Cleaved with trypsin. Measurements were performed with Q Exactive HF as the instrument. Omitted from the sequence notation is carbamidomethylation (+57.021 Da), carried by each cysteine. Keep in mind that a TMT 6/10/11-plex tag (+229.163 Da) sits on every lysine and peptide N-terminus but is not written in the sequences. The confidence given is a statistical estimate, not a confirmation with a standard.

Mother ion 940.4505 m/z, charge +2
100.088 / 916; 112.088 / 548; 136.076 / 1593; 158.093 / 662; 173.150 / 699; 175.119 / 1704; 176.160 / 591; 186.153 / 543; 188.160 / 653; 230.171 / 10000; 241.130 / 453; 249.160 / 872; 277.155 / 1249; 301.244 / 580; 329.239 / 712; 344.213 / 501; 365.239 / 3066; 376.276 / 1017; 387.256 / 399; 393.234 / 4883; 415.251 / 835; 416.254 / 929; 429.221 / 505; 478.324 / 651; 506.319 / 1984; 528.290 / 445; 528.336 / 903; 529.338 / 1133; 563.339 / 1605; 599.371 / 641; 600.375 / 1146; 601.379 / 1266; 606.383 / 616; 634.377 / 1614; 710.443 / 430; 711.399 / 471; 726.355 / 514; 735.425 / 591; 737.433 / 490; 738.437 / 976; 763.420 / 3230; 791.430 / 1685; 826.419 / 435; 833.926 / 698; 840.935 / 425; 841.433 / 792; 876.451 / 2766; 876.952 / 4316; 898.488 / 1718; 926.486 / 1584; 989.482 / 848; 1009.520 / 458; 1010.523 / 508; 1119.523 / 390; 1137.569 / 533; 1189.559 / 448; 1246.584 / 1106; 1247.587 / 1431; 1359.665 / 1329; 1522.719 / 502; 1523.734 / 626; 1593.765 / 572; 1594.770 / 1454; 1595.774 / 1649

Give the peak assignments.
[(175.119, "y1+ +R"), (393.234, "b1+ +Y"), (506.319, "b2+ +L"), (563.339, "b3+ +G"), (634.377, "b4+ +A"), (763.420, "b5+ +E"), (926.486, "b6+ +Y"), (158.093, "y1-NH3+"), (429.221, "y4-CH4SO+"), (528.290, "y5-CH4SO+"), (1009.520, "b7-CH4SO+"), (365.239, "a1+"), (478.324, "a2+"), (606.383, "a4+"), (735.425, "a5+"), (898.488, "a6+"), (112.088, "R-NH3 immonium"), (136.076, "Y immonium"), (230.171, "cleaved tag"), (1010.523, "b7-CH4SO+ iso1")]

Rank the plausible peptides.
#1 YLGAEYM(+15.99)QSVGNM(+15.99)R - 99%